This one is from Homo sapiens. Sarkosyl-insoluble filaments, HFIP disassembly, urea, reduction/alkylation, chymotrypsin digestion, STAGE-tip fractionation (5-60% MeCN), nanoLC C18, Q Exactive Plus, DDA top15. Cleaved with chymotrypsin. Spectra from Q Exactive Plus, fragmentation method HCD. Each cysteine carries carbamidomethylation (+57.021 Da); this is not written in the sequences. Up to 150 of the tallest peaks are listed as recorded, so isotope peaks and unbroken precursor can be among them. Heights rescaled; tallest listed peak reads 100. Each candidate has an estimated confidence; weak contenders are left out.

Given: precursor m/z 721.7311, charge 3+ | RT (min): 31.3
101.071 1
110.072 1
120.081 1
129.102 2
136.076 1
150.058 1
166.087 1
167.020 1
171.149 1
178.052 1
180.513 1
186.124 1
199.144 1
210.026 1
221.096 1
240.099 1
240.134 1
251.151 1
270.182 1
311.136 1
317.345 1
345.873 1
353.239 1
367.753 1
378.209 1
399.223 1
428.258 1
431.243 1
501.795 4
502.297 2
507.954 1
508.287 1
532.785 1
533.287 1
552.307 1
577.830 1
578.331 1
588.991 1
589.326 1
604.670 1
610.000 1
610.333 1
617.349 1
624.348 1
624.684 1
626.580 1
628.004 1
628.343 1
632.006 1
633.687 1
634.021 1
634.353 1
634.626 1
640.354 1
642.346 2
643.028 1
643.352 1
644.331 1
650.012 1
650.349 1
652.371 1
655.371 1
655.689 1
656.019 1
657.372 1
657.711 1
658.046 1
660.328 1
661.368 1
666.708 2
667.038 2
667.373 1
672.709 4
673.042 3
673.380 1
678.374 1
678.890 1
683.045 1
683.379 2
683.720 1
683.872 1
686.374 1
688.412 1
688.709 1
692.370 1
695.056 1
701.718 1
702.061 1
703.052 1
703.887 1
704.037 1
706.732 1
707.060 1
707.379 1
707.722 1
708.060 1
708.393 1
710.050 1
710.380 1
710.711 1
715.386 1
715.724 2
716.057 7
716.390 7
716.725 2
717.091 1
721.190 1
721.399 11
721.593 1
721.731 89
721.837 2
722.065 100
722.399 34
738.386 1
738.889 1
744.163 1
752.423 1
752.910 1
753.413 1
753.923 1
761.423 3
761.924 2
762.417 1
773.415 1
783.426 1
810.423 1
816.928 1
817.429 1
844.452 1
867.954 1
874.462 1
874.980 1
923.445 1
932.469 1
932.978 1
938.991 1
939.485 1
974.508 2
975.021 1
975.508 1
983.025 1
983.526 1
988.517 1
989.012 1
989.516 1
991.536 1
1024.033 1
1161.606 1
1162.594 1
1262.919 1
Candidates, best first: {"VVAEKDRPHEGTRPVRAVF": "near certain"}
Mods: none
Theoretical neutral mass: 2162.1709 Da
Mass error: +0.3 ppm
Explained intensity: 79%
Backbone bonds with an ion: 9 of 18
Source protein: Coronin-1A (CORO1A, P31146)
Residues: 210-228
Species: Homo sapiens
Neutral mass: 2162.171 Da
Explained peaks:
H immonium	110.072
F immonium	120.081
y1	166.087
a2	171.149
b2	199.144
b3	270.182
b4	399.223
y9(2+)	501.795
y9(2+) iso1	502.297
y16(3+)	632.006
b6	642.346
b6 iso1	643.352
y17(3+)	655.689
y17(3+) iso1	656.019
y12(2+)	683.379
y6	688.412
y18(3+)	688.709
parent-H2O(3+)	715.724
parent-NH3(3+)	716.057
parent-NH3(3+) iso1	716.390
parent-NH3(3+) iso2	716.725
parent(3+)	721.731
parent(3+) iso1	722.065
parent(3+) iso2	722.399
b13(2+)	738.386
b13(2+) iso1	738.889
y13-H2O(2+)	752.423
y13-NH3(2+)	752.910
y13-NH3(2+) iso1	753.413
y13(2+)	761.423
y13(2+) iso1	761.924
y14-NH3(2+)	810.423
y15-NH3(2+)	874.462
y16-NH3(2+)	938.991
y16-NH3(2+) iso1	939.485
y17-NH3(2+)	974.508
y17(2+)	983.025
y17(2+) iso1	983.526
y18-NH3(2+)	1024.033
b10	1161.606